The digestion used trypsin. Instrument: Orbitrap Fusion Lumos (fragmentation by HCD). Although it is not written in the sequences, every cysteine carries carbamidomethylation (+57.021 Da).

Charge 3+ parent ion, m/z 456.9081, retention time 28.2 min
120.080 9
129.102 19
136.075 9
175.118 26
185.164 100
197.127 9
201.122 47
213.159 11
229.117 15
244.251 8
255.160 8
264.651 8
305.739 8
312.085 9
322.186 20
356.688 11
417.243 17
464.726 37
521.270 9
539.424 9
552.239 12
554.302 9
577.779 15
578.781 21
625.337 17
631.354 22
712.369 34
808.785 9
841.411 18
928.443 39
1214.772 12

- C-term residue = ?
  Arginine [R].

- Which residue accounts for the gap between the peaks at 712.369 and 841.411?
  That is a gap of 129.042, so it matches glutamate (E) (residue mass 129.043).

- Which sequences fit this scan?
    LVDLSESAHIER	99%

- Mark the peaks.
  175.118: y1, 417.243: y3, 554.302: y4, 625.337: y5, 712.369: y6, 356.688: y6²⁺, 841.411: y7, 928.443: y8, 464.726: y8²⁺, 521.270: y9²⁺, 578.781: y10²⁺, 213.159: b2, 185.164: a2, 201.122: LS internal, 229.117: DL internal, 322.186: AHI internal

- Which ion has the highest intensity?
  The m/z 185.164 peak is a2, meaning the first 2 residues (LV), charge 1+, minus CO.

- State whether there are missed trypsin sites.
  Count: 0.

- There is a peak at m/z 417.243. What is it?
  mz=417.243; ion=y3; description=the last 3 residues (IER), charge 1+